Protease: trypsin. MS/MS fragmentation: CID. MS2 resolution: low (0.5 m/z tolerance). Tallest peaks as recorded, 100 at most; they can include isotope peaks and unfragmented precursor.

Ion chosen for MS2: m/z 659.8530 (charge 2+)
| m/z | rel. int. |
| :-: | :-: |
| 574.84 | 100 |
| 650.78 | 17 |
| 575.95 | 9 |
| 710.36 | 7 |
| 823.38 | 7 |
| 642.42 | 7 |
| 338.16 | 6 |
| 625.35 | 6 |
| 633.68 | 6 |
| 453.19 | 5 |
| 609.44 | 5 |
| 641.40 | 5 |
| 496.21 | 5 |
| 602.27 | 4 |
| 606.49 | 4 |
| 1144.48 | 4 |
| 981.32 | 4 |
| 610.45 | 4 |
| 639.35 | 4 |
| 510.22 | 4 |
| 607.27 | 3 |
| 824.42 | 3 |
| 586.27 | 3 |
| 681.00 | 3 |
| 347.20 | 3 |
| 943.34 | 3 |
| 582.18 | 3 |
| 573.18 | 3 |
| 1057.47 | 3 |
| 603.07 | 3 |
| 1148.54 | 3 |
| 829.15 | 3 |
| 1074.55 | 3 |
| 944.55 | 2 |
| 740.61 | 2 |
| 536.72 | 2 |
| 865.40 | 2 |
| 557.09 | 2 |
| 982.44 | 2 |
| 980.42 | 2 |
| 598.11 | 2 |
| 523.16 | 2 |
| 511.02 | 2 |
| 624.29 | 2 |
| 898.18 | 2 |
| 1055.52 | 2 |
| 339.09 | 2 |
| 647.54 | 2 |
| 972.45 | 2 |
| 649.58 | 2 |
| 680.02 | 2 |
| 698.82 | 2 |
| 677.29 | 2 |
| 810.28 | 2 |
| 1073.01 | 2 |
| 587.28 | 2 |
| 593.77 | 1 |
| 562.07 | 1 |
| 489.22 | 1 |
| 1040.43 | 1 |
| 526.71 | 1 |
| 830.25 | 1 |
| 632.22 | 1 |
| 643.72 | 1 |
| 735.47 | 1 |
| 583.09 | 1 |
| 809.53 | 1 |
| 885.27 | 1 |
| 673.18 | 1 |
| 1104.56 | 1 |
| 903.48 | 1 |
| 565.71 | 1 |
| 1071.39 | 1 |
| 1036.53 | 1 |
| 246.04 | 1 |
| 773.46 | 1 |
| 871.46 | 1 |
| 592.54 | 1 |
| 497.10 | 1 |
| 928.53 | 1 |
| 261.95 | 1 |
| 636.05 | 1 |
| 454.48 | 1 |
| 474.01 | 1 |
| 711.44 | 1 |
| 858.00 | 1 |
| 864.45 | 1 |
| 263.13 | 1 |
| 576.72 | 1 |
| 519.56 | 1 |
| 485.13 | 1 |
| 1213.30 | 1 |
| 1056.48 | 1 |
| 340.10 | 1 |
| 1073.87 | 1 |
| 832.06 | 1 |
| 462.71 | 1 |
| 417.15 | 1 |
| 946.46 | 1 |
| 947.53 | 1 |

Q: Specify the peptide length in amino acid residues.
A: 12 residues long.

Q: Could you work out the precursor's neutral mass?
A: 1317.691 Da, i.e. (m/z − 1.00728) × 2.

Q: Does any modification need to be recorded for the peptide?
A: No, none.

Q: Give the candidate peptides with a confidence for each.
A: VAPEVIAEYTAR
Conf.: 0.99
Also possible: none in contention

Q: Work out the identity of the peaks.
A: 347.20 is y3, 510.22 is y4, 639.35 is y5, 710.36 is y6, 823.38 is y7, 1148.54 is y10, 574.84 is y10^2, 496.21 is b5, 609.44 is b6, 1144.48 is b11, 650.78 is parent-H2O^2, 497.10 is b5 13C, 711.44 is y6 13C, 824.42 is y7 13C

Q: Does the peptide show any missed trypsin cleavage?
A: The peptide contains none.

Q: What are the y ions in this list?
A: y3, y4, y5, y6, y7 and y10.